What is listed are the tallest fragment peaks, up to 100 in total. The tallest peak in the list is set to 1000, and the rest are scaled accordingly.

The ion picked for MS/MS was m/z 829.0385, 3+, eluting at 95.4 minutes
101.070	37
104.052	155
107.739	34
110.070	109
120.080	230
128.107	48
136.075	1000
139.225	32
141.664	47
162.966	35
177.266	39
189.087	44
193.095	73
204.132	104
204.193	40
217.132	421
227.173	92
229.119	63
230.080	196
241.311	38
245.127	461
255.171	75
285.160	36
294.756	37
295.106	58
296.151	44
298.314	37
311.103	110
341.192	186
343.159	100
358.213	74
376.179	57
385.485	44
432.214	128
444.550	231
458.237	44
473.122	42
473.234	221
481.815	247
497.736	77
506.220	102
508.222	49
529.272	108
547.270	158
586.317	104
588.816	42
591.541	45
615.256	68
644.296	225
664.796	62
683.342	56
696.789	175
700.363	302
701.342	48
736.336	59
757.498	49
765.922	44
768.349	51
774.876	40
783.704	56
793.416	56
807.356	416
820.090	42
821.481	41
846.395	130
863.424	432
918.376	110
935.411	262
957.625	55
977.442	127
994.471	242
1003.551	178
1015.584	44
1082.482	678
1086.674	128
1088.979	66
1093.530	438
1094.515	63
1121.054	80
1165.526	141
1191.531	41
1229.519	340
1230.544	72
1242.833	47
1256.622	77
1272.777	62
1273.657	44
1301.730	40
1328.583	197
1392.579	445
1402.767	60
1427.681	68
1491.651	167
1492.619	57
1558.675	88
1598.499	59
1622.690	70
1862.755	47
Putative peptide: PFIDLNYMVYM(ox)FQYDSTHGK [0.99]
PTMs: oxidation on M11 | Intensity explained: 68% | Cleavages seen: 16 of 19 | From protein: Glyceraldehyde-3-phosphate dehydrogenase (GAPDH, P04406) | Residues: 36-55 | Organism: Homo sapiens
Peaks accounted for:
| m/z | ion |
|---|---|
| 136.075 | imm Y |
| 1082.482 | y9 |
| 245.127 | b2 |
| 1392.579 | y11 |
| 1093.530 | b9 |
| 863.424 | b7 |
| 217.132 | a2 |
| 807.356 | y7 |
| 1229.519 | y10 |
| 700.363 | b6 |
| 935.411 | y8 |
| 994.471 | b8 |
| 120.080 | imm F |
| 644.296 | y6 |
| 473.234 | b4 |
| 1328.583 | y11-CH4SO |
| 341.192 | y3 |
| 696.789 | y11²⁺ |
| 1491.651 | y12 |
| 104.052 | imm M |
| 1165.526 | y10-CH4SO |
| 846.395 | b7-NH3 |
| 977.442 | b8-NH3 |
| 311.103 | int. YM(ox) |
| 110.070 | imm H |
| 529.272 | y5 |
| 204.132 | y2 |
| 586.317 | b5 |
| 506.220 | int. DLNY |
| 343.159 | int. DLN |
| 358.213 | b3 |
| 1622.690 | y13 |
| 615.256 | y10²⁺ |
| 229.119 | int. ID |
| 664.796 | y11-CH4SO²⁺ |
| 683.342 | b6-NH3 |
| 508.222 | int. NYMV |
| 189.087 | int. ST |
| 101.070 | imm Q |

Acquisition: The biological source of the sample is Homo sapiens. Fragmentation | HCD.